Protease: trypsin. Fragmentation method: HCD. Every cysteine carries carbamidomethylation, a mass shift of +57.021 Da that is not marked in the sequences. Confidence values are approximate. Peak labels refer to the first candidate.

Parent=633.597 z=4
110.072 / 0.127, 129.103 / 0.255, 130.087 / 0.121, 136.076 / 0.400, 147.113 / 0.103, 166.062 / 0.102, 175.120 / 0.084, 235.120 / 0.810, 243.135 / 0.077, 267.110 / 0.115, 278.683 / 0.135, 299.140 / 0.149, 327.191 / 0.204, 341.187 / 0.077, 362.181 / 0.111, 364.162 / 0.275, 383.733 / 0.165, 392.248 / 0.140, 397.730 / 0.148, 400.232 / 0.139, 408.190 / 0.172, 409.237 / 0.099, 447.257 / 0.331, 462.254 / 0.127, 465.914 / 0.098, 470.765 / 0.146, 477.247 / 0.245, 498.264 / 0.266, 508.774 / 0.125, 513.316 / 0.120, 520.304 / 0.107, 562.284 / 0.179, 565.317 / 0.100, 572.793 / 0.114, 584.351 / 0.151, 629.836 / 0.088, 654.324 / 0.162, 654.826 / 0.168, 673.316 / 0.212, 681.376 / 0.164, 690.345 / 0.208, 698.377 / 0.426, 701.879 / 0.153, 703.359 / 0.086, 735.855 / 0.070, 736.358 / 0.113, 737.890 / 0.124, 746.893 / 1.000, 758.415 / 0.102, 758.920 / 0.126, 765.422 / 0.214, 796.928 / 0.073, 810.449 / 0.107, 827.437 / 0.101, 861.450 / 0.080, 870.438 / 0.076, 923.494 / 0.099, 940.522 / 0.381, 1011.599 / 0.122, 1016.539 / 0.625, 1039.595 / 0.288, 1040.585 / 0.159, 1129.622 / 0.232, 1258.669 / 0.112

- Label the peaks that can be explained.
  y1: 147.113
y5: 447.257
y6: 562.284
y7: 690.345
y10: 1016.539
y10++: 508.774
y11: 1129.622
y11++: 565.317
y12: 1258.669
y12++: 629.836
y13+++: 465.914
y14++: 746.893
y14+++: 498.264
b3: 400.232
b4: 513.316
b5: 584.351
b8: 940.522
b8++: 470.765
b9: 1039.595
b9++: 520.304
b12++: 701.879
b13++: 758.415
y1-H2O: 129.103
y1-NH3: 130.087
y7-NH3: 673.316
y14-H2O++: 737.890
b6-NH3: 681.376
b6-NH3++: 341.187
b7-NH3++: 397.730
b8-NH3: 923.494
b8-NH3++: 462.254
a9: 1011.599
internal PH: 235.120
internal LE: 243.135
internal HE: 267.110
internal PHE: 364.162
internal PHEL: 477.247
H immonium: 110.072
b13++ iso1: 758.920

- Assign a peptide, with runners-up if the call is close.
  RKDLANLEVPHELPTKQDGSGVK
Assignment confidence: 0.99

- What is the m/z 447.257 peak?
  Ion y5 is the peak at m/z 447.257: the last 5 residues (GSGVK), charge 1+.

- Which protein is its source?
  Transcriptional repressor p66-beta (GATAD2B, Q8WXI9), residues 51 to 73.

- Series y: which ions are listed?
  y1, y5, y6, y7, y10, y11, y12, y13 and y14.